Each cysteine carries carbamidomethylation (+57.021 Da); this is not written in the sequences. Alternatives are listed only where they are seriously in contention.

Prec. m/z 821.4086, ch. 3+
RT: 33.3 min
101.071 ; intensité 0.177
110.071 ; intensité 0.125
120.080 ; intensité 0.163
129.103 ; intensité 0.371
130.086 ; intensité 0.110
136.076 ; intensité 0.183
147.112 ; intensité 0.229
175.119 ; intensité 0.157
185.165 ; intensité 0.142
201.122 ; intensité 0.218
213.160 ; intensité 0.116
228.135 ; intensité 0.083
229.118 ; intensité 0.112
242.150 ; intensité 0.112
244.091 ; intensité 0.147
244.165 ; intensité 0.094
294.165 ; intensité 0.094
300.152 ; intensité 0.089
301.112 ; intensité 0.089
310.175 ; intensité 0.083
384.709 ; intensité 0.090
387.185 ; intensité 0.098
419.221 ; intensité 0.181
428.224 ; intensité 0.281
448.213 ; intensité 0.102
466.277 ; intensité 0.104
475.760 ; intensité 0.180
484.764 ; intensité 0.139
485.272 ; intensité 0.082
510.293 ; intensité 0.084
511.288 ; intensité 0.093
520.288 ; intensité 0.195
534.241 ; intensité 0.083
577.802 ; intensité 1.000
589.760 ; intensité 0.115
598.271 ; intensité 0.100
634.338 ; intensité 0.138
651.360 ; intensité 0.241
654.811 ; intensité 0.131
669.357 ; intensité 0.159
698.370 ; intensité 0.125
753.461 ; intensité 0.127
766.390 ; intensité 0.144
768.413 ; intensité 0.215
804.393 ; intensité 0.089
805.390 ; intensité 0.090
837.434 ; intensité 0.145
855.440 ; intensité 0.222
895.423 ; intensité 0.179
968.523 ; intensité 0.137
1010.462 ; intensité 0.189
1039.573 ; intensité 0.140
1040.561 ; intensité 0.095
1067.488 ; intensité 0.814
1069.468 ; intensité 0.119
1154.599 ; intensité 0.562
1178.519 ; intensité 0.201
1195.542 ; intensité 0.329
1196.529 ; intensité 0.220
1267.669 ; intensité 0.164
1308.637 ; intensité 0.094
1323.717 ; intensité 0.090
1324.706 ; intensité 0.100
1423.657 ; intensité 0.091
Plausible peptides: {"HRVFEVSLADLQGDEDNAYRK": 0.99}
Mods: none
Molecular formula: C106H164N32O36
Intensity explained: 83%
Source protein: Small ribosomal subunit protein eS1z (RPS3AA, Q9CAV0)
Measured neutral mass: 2461.204 Da
Assigned peaks: {"immonium Q": 101.071, "immonium H": 110.071, "immonium F": 120.080, "y1-H2O": 129.103, "y1-NH3": 130.086, "immonium Y": 136.076, "y1": 147.112, "internal SL": 201.122, "internal EV": 229.118, "internal LQ": 242.150, "b2": 294.165, "internal QGD": 301.112, "b6^2": 384.709, "internal SLAD": 387.185, "b7-H2O^2": 419.221, "b7^2": 428.224, "y7^2": 448.213, "y3": 466.277, "b8-H2O^2": 475.760, "b8^2": 484.764, "b9-H2O^2": 511.288, "b9^2": 520.288, "y9^2": 534.241, "b10^2": 577.802, "y10-NH3^2": 589.760, "y10^2": 598.271, "b11^2": 634.338, "y5": 651.360, "y11^2": 654.811, "b5": 669.357, "b12^2": 698.370, "y6": 766.390, "b6": 768.413, "y14^2": 804.393, "b7-H2O": 837.434, "b7": 855.440, "y7": 895.423, "b8": 968.523, "y8": 1010.462, "b9": 1039.573, "y9": 1067.488, "b10": 1154.599, "y10-NH3": 1178.519, "y10": 1195.542, "b11": 1267.669, "y11": 1308.637, "y12": 1423.657}

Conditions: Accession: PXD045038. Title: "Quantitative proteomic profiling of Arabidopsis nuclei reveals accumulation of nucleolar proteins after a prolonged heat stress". Sampled organism(s): Arabidopsis thaliana. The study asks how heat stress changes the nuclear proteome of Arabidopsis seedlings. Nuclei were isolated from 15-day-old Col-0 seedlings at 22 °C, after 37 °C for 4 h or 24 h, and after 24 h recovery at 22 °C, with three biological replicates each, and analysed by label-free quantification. Percoll-gradient nuclei isolation from seedlings; nuclear proteins stacked in SDS-PAGE gel, in-gel trypsin digestion; nanoAcquity nanoLC coupled to Q Exactive Plus, data-dependent acquisition, label-free XIC quantification (Proline). Sample details: strain: Col-0; material: seedling nuclei; time: 15-day-old seedlings; medium: MS medium with 1% sucrose; extract: nuclear protein extract. Proteolysis was carried out with trypsin. Data were collected on Q Exactive Plus.